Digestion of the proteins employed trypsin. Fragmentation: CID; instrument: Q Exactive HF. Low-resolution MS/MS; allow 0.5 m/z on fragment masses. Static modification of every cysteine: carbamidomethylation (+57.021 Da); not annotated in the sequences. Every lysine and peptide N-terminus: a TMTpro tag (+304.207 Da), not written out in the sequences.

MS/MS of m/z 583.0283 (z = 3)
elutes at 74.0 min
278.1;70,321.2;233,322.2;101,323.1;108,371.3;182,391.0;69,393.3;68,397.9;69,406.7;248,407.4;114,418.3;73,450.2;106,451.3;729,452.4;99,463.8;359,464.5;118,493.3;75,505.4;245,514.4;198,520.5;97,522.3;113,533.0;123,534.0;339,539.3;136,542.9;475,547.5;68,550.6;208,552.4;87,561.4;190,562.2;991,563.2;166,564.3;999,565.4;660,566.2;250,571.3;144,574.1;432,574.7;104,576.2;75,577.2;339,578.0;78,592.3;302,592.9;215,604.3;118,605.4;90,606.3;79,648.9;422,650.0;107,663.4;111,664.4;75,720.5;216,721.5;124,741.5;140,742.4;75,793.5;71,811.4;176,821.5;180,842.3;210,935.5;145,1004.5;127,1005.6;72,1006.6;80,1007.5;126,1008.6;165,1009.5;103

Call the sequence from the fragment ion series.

The neutral mass is 1746.063 Da for the 3+ precursor at m/z 583.0283.

Start at 19.018 (water plus a proton) and follow the y series from the C-terminus:
y1 451.3: +432.3 = K(+304.21)
y2 564.3: +113.0 = L/I
y3 663.4: +99.1 = V
y4 720.5: +57.1 = G
y5 821.5: +101.0 = T
y6 935.5: +114.0 = N
y7 1006.6: +71.1 = A
Delta (MH+ - last y): 740.5 = unidentified residues

b series, N-terminal residue first, counted from a proton (1.007):
b1 418.3: +417.3 = L/I with the terminal +304.21
b(n) 604.3: +186.0 = tentatively W, or A + D, or E + G, or S + V, order unknown
b(n) 741.5: +137.2 = H

Reading, N- to C-terminus: L[186.0 Da]HANTGVLK (unresolved stretches are given as masses). Leu and Ile weigh the same, so both are written L.

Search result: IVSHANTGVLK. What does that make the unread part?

Gap 186.0 -> VS (186.100)
Its calculated mass is 1746.065 Da, and the precursor gives 1746.063.

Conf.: 99%
Assignments: 451.3 y1, 564.3 y2, 663.4 y3, 720.5 y4, 821.5 y5, 935.5 y6, 1006.6 y7, 418.3 b1, 604.3 b3, 741.5 b4, 371.3 b4^2+, 406.7 b5^2+, 463.8 b6^2+, 514.4 b7^2+, 542.9 b8^2+, 592.3 b9^2+, 648.9 b10^2+, 547.5 y2-NH3, 397.9 b5-H2O^2+, 505.4 b7-H2O^2+, 534.0 b8-H2O^2+, 577.2 prec-H2O^3+, 452.4 y1 isotope, 721.5 y4 isotope, 742.4 b4 isotope